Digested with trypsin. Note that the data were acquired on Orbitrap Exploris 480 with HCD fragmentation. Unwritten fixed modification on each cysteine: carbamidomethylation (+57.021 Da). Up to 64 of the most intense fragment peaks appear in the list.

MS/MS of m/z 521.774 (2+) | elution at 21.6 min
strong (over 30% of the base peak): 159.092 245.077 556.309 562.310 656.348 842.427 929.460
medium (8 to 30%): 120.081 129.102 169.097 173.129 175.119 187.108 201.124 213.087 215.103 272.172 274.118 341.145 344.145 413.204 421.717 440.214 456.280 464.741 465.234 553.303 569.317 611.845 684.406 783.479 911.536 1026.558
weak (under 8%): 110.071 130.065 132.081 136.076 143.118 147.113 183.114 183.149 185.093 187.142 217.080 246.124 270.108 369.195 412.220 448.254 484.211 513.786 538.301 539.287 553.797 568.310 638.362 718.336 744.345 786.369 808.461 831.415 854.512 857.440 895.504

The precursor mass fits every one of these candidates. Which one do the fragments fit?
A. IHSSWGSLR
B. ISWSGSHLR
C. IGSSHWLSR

ISWSGSHLR, listed as B. Per candidate, the matched b and y ions number 3 for A, 8 for B and 3 for C.

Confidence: very strong
Fragment matches: 656.35 y(6), 159.09 imm. W, 929.46 y(8), 842.43 y(7), 569.32 y(5), 413.20 y(7)-NH3 2+, 201.12 b(2), 465.23 y(8) 2+, 421.72 y(7) 2+, 173.13 a(2), 175.12 y(1), 183.11 b(2)-H2O, 369.20 b(3)-H2O, 110.07 imm. H
Probably co-isolated: VDEVPDGAVKPPTNK [z=3] - 147.11 y(1), 215.10 b(2), 344.15 b(3), 556.31 y(5), 684.41 y(6), 854.51 y(8), 911.54 y(9), 1026.56 y(10)